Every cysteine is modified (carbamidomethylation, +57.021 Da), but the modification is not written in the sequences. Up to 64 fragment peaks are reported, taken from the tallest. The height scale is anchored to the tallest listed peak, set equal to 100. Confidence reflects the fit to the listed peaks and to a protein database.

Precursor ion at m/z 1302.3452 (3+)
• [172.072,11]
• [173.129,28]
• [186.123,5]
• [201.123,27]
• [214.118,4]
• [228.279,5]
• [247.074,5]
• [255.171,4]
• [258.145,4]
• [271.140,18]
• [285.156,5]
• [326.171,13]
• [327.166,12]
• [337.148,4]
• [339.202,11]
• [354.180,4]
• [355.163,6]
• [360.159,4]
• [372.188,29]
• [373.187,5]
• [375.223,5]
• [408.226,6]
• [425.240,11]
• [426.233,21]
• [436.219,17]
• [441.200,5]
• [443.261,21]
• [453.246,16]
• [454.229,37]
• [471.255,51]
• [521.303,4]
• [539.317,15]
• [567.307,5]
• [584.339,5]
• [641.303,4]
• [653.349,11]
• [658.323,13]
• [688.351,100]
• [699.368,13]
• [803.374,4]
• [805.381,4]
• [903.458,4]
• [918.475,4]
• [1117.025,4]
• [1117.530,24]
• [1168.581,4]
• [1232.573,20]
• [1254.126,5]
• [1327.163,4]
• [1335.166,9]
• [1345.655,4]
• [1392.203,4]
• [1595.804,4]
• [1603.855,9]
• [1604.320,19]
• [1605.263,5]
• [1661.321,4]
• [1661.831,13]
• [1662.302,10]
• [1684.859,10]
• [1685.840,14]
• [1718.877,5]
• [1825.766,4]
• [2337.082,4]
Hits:
#1 SLGNVIDPLDVIYGISLQGLHNQLLN(+0.98)SNLDPSEVEK (confidence 85%)
Modified residues: deamidation on N26 | Formula: C172H278N44O59 | Monoisotopic mass: 3904.0106 Da | Precursor mass error: +0.8 ppm | Taxon: Homo sapiens
Matched peaks: internal-GN (172.072); a2 (173.129); internal-NV-CO (186.123); b2 (201.123); internal-NV (214.118); b3 (258.145); internal-GNV (271.140); internal-LGN (285.156); internal-IDP (326.171); b4-H2O (354.180); b4-NH3 (355.163); b4 (372.188); y3 (375.223); internal-VIDP (425.240); internal-DPLD (441.200); a5 (443.261); b5-H2O (453.246); b5-NH3 (454.229); b5 (471.255); b6-NH3 (567.307); b6 (584.339); y6 (688.351); b7 (699.368); y7 (803.374); y10 (1117.530); y21²⁺ (1168.581); y11 (1232.573); y24²⁺ (1335.166); y12 (1345.655); y29²⁺ (1603.855); y30²⁺ (1661.321); y30²⁺ 13C (1661.831)

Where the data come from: In terms of species, the sample is from Homo sapiens. Sample conditions: material: ejaculated spermatozoa. Peptides were generated by digestion with trypsin. Acquired with HCD fragmentation.